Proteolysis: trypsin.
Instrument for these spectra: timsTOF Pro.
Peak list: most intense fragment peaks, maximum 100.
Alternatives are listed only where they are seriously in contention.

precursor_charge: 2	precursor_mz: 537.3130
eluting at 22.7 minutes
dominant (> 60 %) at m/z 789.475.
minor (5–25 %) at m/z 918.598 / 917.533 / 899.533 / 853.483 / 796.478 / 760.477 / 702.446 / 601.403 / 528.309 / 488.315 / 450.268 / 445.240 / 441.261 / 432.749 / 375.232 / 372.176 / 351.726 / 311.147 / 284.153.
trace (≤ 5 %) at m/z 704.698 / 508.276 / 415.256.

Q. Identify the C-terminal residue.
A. Arginine (R).

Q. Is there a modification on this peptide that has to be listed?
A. No, there is none to report.

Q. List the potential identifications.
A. GVQSTLILSR
Chance of being right: 0.99
Close rivals: nothing close

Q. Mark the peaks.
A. 351.73: y6++; 375.23: y3; 450.27: y8-H2O++; 488.32: y4; 528.31: precursor-H2O++; 601.40: y5; 702.45: y6; 789.48: y7; 917.53: y8